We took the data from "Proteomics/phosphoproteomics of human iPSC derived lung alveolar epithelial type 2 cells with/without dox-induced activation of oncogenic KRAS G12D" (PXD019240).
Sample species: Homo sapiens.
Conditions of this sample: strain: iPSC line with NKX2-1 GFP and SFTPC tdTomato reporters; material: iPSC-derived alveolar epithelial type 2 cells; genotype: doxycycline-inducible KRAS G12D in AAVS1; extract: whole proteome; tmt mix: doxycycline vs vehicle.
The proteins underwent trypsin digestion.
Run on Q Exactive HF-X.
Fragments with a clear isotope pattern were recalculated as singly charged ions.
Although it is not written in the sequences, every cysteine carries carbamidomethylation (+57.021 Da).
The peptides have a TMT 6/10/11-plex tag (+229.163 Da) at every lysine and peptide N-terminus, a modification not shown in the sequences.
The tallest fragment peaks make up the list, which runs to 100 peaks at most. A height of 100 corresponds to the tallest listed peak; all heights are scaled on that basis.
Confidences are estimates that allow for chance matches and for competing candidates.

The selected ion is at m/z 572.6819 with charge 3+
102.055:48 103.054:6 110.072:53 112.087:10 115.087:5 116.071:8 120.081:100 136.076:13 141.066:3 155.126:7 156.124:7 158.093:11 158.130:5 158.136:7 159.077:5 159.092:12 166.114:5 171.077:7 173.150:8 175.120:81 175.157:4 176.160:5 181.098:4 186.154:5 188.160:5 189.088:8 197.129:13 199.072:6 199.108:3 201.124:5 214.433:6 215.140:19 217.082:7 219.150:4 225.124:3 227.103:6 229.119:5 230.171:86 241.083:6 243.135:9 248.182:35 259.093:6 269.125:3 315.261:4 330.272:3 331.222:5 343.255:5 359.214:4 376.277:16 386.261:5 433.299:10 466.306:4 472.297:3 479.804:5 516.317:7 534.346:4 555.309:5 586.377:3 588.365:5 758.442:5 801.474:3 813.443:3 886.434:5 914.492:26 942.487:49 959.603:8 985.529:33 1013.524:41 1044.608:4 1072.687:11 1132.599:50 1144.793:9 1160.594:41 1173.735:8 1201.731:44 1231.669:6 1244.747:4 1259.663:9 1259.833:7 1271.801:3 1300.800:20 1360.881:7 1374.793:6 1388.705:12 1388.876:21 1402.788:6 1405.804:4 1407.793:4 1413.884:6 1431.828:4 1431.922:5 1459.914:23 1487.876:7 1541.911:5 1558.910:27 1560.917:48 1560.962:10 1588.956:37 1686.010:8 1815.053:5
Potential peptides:
* LEKEIEVLER | 90%
Modified residues: only the fixed ones
Monoisotopic mass: 1715.0235 Da
Error: +0.2 ppm
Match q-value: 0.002
Source protein: Paralemmin-1 (PALM, O75781)
Species: Homo sapiens
Stretches of unproven order: K3-E4, I5-E6, V7-E9
Labelled peaks: imm(E) (102.055); imm(R-17) (112.087); y_1-17 (158.093); y_1 (175.120); cleaved tag (230.171); a_1 (315.261); b_1 (343.255); b_2 (472.297); b_4^2 (479.804); y_4 (516.317); y_6 (758.442); y_8 (1244.747); b_9 (1541.911)